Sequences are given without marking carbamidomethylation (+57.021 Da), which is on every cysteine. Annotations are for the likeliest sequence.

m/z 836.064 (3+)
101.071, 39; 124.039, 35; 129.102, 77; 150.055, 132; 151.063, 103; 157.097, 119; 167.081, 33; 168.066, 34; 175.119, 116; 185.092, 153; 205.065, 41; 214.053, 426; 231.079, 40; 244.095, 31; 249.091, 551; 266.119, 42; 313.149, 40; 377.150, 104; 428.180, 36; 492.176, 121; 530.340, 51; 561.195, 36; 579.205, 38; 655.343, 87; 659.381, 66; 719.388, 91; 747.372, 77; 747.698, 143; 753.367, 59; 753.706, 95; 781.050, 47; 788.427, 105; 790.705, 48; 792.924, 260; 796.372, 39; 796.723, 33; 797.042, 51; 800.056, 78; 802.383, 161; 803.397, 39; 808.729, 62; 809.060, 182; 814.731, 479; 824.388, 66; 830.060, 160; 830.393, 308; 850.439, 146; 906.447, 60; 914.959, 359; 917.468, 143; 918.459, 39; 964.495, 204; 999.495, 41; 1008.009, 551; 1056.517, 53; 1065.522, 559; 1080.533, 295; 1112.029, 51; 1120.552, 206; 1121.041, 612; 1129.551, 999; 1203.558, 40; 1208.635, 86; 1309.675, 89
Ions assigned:
- y18++, 1129.55
- y18-NH3++, 1121.04
- y17++, 1065.52
- b2, 249.09
- y16++, 1008.01
- precursor-CH4SO+++, 814.73
- y14++, 914.96
- precursor-NH3+++, 830.39
- y8, 1080.53
- y12++, 792.92
- y18-H2O++, 1120.55
- y15++, 964.50
- y19+++, 802.38
- precursor-H2O+++, 830.06
- b2-CH4SO, 185.09
- y13++, 850.44
- y7, 917.47
- b4, 492.18
- y1, 175.12
- y6, 788.43
- b3, 377.15
- y18+++ isotope, 753.71
- y11++, 719.39
- y10, 1309.68
- y10++, 655.34
- y9, 1208.64
- y5, 659.38
- y14-NH3++, 906.45
- y18+++, 753.37
- y17-H2O++, 1056.52
- y4, 530.34
- y16-NH3++, 999.50
- b2-H2O, 231.08
- b3-CH4SO, 313.15
- immonium Q, 101.07
- b5, 579.21
- b4-CH4SO, 428.18
- b5-H2O, 561.20
- QD internal, 244.10
First choice: TM[+15.9949]QDSVEDFKTKYEEEINKR - 99%
PTMs: oxidation on M2; Chemical formula: C106H168N28O40S; Explained intensity: 79%; Bond coverage: 17 of 19; Order not fixed by the main ion series: I17-K19

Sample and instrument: The sample was prepared from Homo sapiens. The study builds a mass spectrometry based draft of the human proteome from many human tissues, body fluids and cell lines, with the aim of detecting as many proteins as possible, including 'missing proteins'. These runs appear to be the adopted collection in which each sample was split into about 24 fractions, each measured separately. Proteins were subjected to digestion with trypsin. Fragmentation used: HCD.